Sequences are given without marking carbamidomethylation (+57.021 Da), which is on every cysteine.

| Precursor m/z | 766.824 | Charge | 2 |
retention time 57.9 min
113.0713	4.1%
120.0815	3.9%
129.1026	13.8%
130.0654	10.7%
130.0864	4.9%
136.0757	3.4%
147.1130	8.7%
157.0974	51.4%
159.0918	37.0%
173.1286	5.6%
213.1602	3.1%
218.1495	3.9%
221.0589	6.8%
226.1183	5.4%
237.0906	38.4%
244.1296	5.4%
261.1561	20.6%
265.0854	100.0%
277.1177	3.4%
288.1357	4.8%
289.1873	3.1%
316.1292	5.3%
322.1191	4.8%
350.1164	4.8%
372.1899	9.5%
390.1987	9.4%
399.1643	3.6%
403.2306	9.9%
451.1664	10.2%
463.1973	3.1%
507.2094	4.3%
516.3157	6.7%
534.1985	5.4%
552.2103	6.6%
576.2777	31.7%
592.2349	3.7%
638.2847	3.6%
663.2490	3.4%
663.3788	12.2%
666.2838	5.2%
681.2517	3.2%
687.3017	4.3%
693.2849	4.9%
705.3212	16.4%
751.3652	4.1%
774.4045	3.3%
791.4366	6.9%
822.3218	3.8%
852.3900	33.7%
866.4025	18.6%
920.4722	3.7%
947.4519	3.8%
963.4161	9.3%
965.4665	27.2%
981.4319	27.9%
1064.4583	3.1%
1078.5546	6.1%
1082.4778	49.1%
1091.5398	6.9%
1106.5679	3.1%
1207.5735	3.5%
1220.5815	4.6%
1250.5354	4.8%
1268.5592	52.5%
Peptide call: TM[Dioxidation]WTEFEWENK, probable, 90%
Intensity explained: 67% | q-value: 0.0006 | Precursor neutral mass: 1531.633 Da
Fragment matches: b2 (265.0854) | y9 (1268.5592) | y8 (1082.4778) | a2 (237.0906) | imm W (159.0918) | y6 (852.3900) | y4 (576.2777) | y7 (981.4319) | y2 (261.1561) | y5 (705.3212) | y1-H2O (129.1026) | b3 (451.1664) | y3-H2O (372.1899) | y3 (390.1987) | y7-H2O (963.4161) | y1 (147.1130) | b4 (552.2103) | b4-H2O (534.1985) | y2-NH3 (244.1296) | int EW (316.1292) | y1-NH3 (130.0864) | int M[Dioxidation]W (350.1164) | int WT (288.1357) | int TEFE (507.2094) | imm F (120.0815) | int EF (277.1177) | b5-H2O (663.2490) | b5 (681.2517) | int FEW (463.1973)

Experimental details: Species: Sordaria macrospora. Experimental condition: strain: R19027 (wild type); genotype: wild type; genome: PRJNA391581; material: mycelium; time: 7 days; medium: BMM liquid medium; method: trypsin digestion, pH 8. Digested with trypsin.